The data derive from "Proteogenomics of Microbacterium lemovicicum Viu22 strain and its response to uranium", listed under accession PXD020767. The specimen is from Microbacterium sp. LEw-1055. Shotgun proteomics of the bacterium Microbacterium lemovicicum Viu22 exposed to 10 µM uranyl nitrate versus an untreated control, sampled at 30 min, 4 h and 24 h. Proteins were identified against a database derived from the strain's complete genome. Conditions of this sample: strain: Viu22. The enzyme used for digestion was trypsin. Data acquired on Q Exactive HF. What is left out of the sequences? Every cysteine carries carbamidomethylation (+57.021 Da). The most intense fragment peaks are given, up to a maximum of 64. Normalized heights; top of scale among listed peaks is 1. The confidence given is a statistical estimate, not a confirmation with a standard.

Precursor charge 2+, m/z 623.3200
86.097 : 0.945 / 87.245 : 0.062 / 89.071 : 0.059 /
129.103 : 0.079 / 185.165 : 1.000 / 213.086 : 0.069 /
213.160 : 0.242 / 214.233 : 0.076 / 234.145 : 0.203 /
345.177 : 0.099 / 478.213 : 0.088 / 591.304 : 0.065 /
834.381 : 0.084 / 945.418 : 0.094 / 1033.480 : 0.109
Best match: LVAQNELDESK [almost certain]
Monoisotopic mass: 1244.6248 Da | Precursor error: +0.5 ppm | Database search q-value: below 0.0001 | Residues the ladder does not order: L1-V2, A3-Q4, N5-E6, D8-E9, S10-K11
Fragment ions:
* 86.097 = imm(L/I)
* 129.103 = y1-18
* 185.165 = a2
* 213.160 = b2
* 234.145 = y2
* 345.177 = y3-18
* 478.213 = y4
* 591.304 = y5
* 834.381 = y7
* 945.418 = y8-17
* 1033.480 = y9